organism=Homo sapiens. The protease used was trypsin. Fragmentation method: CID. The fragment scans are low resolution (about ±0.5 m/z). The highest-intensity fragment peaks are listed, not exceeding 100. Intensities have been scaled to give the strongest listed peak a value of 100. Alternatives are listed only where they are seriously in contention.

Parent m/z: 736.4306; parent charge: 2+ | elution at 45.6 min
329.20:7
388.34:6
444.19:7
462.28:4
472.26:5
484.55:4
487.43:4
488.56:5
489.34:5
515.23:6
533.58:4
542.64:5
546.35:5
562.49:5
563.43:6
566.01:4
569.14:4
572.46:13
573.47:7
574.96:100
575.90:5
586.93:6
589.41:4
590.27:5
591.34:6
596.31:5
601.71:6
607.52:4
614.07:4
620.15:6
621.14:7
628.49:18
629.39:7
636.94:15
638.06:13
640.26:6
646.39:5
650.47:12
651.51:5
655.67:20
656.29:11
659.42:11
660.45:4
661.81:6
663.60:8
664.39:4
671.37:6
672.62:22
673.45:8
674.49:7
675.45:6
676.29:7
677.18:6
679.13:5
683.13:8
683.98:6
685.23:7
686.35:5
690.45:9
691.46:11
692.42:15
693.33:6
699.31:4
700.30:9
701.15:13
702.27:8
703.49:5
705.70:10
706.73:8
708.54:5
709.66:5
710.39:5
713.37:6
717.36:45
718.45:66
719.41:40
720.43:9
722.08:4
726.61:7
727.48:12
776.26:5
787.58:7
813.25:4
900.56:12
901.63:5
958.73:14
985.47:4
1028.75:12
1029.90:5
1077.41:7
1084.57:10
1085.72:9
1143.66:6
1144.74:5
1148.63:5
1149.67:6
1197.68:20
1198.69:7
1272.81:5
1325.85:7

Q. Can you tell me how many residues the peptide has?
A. Peptide length = 13 residues.

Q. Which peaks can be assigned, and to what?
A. 388.34: y3 +LKK | 487.43: y4 +V | 659.42: y6 +TA | 787.58: y7 +Q | 900.56: y8 +L | 1028.75: y9 +K | 1143.66: y10 +D | 1272.81: y11 +E | 636.94: y11²⁺ | 701.15: y12²⁺ +Q | 329.20: b3 +AQE | 444.19: b4 +D | 985.47: b9 | 1084.57: b10 +V | 1197.68: b11 +L | 1325.85: b12 +K | 663.60: b12²⁺ | 572.46: y10²⁺ or b5 | 727.48: p-H2O²⁺ | 660.45: y6 13C | 901.63: y8 13C | 1029.90: y9 13C | 1144.74: y10 13C | 1198.69: b11 13C

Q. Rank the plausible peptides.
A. AQEDKLQTAVLKK (99%)